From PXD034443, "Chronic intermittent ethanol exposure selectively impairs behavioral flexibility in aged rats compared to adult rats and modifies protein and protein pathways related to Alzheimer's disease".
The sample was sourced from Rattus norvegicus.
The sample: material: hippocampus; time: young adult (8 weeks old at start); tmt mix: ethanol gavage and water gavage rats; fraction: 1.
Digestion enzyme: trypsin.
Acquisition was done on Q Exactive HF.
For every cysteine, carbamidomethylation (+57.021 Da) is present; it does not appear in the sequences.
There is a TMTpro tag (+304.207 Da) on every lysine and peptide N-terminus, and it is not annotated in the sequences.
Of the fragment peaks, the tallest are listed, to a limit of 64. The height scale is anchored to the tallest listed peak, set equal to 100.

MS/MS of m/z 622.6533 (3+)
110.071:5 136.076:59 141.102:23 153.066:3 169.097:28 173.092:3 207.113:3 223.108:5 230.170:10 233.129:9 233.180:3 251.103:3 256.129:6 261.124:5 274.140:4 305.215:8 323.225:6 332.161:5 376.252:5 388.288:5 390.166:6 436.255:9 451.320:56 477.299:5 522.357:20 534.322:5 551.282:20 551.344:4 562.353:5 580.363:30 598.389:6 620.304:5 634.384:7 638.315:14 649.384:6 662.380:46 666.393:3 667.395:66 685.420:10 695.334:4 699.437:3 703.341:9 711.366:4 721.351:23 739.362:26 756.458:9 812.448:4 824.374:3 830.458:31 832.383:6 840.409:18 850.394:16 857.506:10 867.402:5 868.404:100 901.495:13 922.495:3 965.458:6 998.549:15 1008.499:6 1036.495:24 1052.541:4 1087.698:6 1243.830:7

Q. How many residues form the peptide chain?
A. 11 amino acid residues.

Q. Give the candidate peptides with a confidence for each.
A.
  MDSTEPAYSEK (99%)

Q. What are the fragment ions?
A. Imm-Y (136.076), internal PA-CO (141.102), internal PA (169.097), internal YS-CO (223.108), internal YS (251.103), whole tag (305.215), internal PAY (332.161), b1 (436.255), y1 (451.320), b2 (551.282), y2-H2O (562.353), y2 (580.363), b3-H2O (620.304), b3 (638.315), y3-H2O (649.384), y3 (667.395), a4 (711.366), b4-H2O (721.351), b4 (739.362), y4-H2O (812.448), y4 (830.458), a5 (840.409), b5-H2O (850.394), b5 (868.404), y5 (901.495), b6 (965.458), y6 (998.549), a7 (1008.499), b7 (1036.495)
Another precursor seems to contribute: ATGQPYEQYAK (3+, m/z 622.01): b2 (477.299), y2 (522.357), b3 (534.322), b4 (662.380), y3 (685.420), b6 (922.495)